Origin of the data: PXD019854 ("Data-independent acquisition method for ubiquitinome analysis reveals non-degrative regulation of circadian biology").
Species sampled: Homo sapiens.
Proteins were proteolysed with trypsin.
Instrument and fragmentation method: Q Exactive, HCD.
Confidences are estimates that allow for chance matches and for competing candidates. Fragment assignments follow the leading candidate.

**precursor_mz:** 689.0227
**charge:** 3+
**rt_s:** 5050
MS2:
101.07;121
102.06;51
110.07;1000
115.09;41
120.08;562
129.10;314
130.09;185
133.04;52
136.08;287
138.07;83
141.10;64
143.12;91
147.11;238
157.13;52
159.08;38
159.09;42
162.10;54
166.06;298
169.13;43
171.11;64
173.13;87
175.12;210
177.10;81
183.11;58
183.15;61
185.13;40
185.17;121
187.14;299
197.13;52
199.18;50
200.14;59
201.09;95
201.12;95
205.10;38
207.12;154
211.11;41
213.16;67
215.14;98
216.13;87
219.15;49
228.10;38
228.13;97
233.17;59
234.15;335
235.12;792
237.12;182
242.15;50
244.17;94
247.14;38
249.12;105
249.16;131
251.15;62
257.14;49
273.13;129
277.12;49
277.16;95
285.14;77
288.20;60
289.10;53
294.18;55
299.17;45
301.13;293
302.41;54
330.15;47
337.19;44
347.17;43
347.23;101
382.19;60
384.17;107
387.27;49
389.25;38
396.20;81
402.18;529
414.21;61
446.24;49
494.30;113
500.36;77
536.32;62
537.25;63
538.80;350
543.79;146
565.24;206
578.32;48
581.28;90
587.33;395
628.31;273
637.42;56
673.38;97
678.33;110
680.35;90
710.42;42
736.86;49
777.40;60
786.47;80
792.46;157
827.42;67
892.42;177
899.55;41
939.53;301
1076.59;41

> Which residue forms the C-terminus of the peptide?
Lysine, K.

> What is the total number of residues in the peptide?
17 residues.

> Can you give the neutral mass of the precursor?
Subtract 1.00728 from the m/z and multiply the result by 3: 2064.046 Da.

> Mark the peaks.
147.11 → y(1) +K
234.15 → y(2) +S
347.23 → y(3) +L
494.30 → y(4) +F
792.46 → y(7) +AQV
939.53 → y(8) +F
1076.59 → y(9) +H
538.80 → y(9) 2+
587.33 → y(10) 2+ +P
402.18 → b(3) +TYH
565.24 → b(4) +Y
678.33 → b(5) +L
777.40 → b(6) +V
892.42 → b(7) +D
736.86 → b(12) 2+
129.10 → y(1)-H2O
130.09 → y(1)-NH3
216.13 → y(2)-H2O
578.32 → y(10)-H2O 2+
384.17 → b(3)-H2O
237.12 → a(2)
537.25 → a(4)
173.13 → internal LS-CO
183.11 → internal LS-H2O
185.17 → internal LV-CO
200.14 → internal QV-CO
201.12 → internal LS
207.12 → internal PH-CO
213.16 → internal LV
219.15 → internal VF-CO
228.13 → internal QV
235.12 → internal PH
247.14 → internal VF
249.16 → internal YL-CO
257.14 → internal HF-CO
273.13 → internal YH-CO
277.16 → internal YL
285.14 → internal HF
299.17 → internal AQV
301.13 → internal YH
347.17 → internal FAQ
382.19 → internal PHF
414.21 → internal HYL
446.24 → internal FAQV
581.28 → internal PHFAQ
680.35 → internal PHFAQV
101.07 → imm(Q)
110.07 → imm(H)
120.08 → imm(F)
136.08 → imm(Y)

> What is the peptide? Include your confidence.
- TYHYLVDPHFAQVFLSK, confident

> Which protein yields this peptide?
Intermembrane lipid transfer protein VPS13B (VPS13B, Q7Z7G8), residues 3992 to 4008.